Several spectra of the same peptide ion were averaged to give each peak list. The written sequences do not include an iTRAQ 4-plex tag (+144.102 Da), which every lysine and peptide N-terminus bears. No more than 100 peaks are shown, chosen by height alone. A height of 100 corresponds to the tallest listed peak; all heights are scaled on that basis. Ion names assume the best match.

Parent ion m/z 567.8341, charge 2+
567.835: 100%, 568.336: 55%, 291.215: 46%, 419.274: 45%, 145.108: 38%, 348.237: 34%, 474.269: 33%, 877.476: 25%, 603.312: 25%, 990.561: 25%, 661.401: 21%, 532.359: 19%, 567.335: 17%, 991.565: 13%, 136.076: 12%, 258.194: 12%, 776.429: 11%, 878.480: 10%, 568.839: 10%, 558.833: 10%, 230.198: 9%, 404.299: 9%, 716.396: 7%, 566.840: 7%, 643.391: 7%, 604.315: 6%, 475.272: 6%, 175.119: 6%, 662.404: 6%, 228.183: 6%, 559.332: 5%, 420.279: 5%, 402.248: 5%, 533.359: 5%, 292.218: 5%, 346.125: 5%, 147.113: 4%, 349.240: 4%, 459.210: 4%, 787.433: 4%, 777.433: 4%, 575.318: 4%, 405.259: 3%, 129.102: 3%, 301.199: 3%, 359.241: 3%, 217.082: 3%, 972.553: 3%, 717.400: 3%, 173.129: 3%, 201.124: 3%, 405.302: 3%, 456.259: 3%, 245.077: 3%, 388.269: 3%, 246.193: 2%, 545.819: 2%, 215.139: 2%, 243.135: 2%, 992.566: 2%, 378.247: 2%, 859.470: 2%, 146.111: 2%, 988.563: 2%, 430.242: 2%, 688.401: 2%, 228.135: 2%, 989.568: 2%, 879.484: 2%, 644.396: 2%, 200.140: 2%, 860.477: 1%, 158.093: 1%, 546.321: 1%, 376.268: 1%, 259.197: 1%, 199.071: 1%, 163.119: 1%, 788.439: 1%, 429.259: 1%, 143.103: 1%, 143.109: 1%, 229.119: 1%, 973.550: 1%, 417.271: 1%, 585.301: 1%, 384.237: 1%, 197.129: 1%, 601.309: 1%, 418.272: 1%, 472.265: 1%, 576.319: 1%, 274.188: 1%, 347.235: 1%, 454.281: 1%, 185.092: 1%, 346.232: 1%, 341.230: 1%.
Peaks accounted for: 145.11 -> intact tag, 146.11 -> intact tag 13C, 199.07 -> internal TD-H2O, 215.14 -> internal EI-CO, 217.08 -> internal TD, 230.20 -> a1, 243.14 -> internal EI, 245.08 -> internal DE, 258.19 -> b1, 259.20 -> b1 13C, 274.19 -> y1-NH3, 291.22 -> y1, 292.22 -> y1 13C, 341.23 -> b2-H2O, 346.13 -> internal TDE, 348.24 -> y2, 349.24 -> y2 13C, 359.24 -> b2, 402.25 -> y3-NH3, 419.27 -> y3, 420.28 -> y3 13C, 456.26 -> b3-H2O, 459.21 -> internal TDEI, 474.27 -> b3, 475.27 -> b3 13C, 532.36 -> y4, 533.36 -> y4 13C, 558.83 -> precursor-H2O^2, 559.33 -> precursor-H2O^2 13C, 567.84 -> precursor^2, 568.34 -> precursor^2 13C, 568.84 -> precursor^2 13C2, 575.32 -> a4, 576.32 -> a4 13C, 585.30 -> b4-H2O, 603.31 -> b4, 604.32 -> b4 13C, 643.39 -> y5-H2O, 644.40 -> y5-H2O 13C, 661.40 -> y5, 662.40 -> y5 13C, 688.40 -> a5, 716.40 -> b5, 717.40 -> b5 13C, 776.43 -> y6, 777.43 -> y6 13C, 787.43 -> b6, 788.44 -> b6 13C, 859.47 -> y7-H2O, 860.48 -> y7-H2O 13C, 877.48 -> y7, 878.48 -> y7 13C, 879.48 -> y7 13C2
Putative peptide: LTDEIAGK
Assignment confidence: firm
Modified residues: only the fixed ones; Monoisotopic mass: 1133.6536 Da; Bond coverage: 7 of 7; Residues the ladder does not order: none

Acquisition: Sampled organism(s): Plasmodium falciparum. Acquired with HCD fragmentation.